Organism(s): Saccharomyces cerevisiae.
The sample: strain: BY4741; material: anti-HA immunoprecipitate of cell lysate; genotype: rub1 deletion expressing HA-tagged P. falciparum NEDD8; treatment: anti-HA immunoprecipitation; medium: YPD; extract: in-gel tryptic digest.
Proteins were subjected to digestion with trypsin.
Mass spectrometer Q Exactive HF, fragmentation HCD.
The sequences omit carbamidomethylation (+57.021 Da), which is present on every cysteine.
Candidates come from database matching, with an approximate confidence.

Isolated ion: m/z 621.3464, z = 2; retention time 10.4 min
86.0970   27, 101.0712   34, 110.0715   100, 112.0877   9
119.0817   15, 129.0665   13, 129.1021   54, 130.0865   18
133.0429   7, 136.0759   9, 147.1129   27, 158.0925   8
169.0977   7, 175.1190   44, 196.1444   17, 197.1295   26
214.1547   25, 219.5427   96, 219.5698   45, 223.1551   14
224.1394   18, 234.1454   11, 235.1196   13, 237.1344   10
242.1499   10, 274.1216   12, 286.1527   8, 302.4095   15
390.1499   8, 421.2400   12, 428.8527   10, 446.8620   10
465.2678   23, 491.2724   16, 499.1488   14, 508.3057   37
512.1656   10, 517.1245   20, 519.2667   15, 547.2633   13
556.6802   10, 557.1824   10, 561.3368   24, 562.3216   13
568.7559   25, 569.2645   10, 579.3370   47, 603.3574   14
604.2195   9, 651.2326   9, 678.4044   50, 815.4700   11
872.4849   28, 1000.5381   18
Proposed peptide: QLQGHVAPHVR
ID confidence: 99%
Calculated mass: 1240.6789 Da
Matched intensity: 42%
Cleavages seen: 6 of 10
Protein match: Glycerol-3-phosphate dehydrogenase [NAD(+)] 2, mitochondrial (GPD2, P41911)
Position in protein: 185-195
Observed mass: 1240.678 Da
Peak identities: Imm-H 110.0715, y6 678.4044, y5 579.3370, y1 175.1190, a1 101.0712, y8 872.4849, Imm-L/I 86.0970, a2 214.1547, y9 1000.5381, b2-H2O 224.1394, y4-NH3 491.2724, internal PH 235.1196, b5-NH3 547.2633, y7 815.4700, b2 242.1499, internal HV 237.1344, Imm-R-NH3 112.0877, y1-NH3 158.0925, internal AP 169.0977